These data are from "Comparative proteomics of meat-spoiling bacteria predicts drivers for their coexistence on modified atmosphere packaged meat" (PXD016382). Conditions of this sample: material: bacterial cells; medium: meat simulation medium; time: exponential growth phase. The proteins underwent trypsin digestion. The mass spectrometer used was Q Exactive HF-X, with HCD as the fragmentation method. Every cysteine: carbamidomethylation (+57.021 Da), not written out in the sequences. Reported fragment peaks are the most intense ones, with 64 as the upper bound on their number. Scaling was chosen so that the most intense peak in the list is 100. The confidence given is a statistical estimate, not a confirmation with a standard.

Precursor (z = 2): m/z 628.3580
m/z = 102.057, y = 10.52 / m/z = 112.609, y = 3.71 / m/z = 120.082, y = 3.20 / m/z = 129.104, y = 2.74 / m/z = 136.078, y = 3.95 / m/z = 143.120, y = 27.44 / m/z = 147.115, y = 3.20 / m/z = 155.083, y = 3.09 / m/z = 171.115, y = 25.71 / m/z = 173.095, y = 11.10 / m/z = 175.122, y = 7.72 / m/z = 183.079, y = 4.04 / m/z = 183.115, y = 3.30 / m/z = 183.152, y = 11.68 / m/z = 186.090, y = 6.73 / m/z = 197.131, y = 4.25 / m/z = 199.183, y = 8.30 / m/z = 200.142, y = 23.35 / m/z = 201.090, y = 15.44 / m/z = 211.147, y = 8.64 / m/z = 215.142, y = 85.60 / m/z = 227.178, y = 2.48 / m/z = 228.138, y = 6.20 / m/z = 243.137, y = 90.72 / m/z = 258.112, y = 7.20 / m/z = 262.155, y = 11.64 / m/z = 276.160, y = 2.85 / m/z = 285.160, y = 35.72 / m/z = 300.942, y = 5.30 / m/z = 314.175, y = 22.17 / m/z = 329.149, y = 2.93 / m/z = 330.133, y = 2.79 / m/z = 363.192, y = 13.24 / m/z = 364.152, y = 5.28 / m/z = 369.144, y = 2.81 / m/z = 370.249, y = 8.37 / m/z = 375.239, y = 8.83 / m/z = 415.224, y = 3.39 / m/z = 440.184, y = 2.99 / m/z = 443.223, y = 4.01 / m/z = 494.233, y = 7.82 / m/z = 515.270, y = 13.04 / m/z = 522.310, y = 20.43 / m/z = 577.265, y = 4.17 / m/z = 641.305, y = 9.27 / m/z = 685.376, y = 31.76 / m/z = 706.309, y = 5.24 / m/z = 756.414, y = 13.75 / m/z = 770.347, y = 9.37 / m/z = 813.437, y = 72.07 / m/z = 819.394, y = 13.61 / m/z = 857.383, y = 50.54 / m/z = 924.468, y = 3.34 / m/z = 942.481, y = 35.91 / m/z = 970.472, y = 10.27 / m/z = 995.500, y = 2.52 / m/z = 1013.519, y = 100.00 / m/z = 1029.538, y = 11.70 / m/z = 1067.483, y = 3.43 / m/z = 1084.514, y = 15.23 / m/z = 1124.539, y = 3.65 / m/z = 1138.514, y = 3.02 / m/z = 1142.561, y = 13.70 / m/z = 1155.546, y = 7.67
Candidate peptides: {"IIPIIEGEESR": "90%"}
Modified residues: none; Bonds covered: 6 of 10; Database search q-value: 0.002; Protein: Acetyltransferase (BTBSAS_190029, A0A1D2K5U5)
Annotated peaks: y1 175.12, y2 262.16, y5 577.27, y6 706.31, y7 819.39, y9 1029.54, y9²⁺ 515.27, b2 227.18, a2 199.18, imm(E) 102.06
Further peaks fit a co-eluting peptide: LEAEGAYFLSR/2 at m/z 628.33, with b2 243.14, b3 314.18, y3 375.24, y4 522.31, y5 685.38, y6 756.41, y7 813.44, y8 942.48, y9 1013.52, y10 1142.56